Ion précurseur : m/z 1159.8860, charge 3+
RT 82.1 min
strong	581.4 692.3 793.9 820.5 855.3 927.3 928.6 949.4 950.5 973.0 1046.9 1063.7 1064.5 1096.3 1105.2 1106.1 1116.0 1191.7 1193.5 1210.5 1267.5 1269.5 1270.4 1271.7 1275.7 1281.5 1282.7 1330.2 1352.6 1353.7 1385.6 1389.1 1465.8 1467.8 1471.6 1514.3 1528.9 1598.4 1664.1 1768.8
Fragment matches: 692.3 y5; 820.5 y6; 949.4 y7; 1096.3 y8; 1210.5 y9; 1281.5 y10; 1352.6 y11; 1768.8 y15; 1105.2 y19²⁺; 1275.7 y22²⁺; 928.6 b8; 1269.5 b11; 1465.8 b13; 855.3 b15²⁺; 1063.7 b19²⁺; 1191.7 b22²⁺; 1270.4 b11 iso1; 1282.7 y10 iso1
Best candidate: [-17.0265]-QVLKFTLDCTHPVEDGIMDAANFEQFLQER (prob. 0.90)
Source protein: Large ribosomal subunit protein eL22 (RPL22, P35268)
Position in protein: 17-46

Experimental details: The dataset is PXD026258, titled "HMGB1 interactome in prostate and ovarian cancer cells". The sample originates from Homo sapiens. Conditions of this sample: material: cancer cells. Proteins were digested with trypsin. Acquisition: CID on LTQ Orbitrap Velos. MS2 resolution: low (0.5 m/z tolerance).